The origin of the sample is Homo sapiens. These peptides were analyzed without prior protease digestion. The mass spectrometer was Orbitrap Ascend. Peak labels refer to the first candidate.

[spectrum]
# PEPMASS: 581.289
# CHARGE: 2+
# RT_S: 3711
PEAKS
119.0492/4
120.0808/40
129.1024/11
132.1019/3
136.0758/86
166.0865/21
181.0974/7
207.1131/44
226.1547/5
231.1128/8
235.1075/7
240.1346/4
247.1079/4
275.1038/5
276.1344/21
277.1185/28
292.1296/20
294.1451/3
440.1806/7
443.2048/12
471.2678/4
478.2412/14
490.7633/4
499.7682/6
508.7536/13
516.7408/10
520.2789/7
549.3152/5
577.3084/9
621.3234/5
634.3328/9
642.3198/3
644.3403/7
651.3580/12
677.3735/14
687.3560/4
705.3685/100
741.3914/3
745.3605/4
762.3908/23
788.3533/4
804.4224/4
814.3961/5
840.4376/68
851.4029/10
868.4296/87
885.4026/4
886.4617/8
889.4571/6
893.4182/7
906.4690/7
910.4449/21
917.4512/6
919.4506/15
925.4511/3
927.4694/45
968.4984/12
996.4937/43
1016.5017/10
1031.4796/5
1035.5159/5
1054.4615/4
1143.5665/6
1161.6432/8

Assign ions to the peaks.
| m/z | ion |
|---|---|
| 166.0865 | y1 |
| 294.1451 | y2 |
| 840.4376 | y6 |
| 927.4694 | y7 |
| 235.1075 | b2 |
| 478.2412 | b4 |
| 577.3084 | b5 |
| 705.3685 | b6 |
| 868.4296 | b7 |
| 996.4937 | b8 |
| 276.1344 | y2-H2O |
| 277.1185 | y2-NH3 |
| 440.1806 | y3-NH3 |
| 910.4449 | y7-NH3 |
| 231.1128 | b4-NH3^2 |
| 687.3560 | b6-H2O |
| 851.4029 | b7-NH3 |
| 207.1131 | a2 |
| 549.3152 | a5 |
| 677.3735 | a6 |
| 968.4984 | a8 |
| 292.1296 | internal-QY |
| 471.2678 | internal-SRVQ |
| 120.0808 | imm F |
| 136.0758 | imm Y |

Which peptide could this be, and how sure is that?
1) AYSRVQYQF (almost certain, 99%)

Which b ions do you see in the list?
b2, b4, b5, b6, b7 and b8.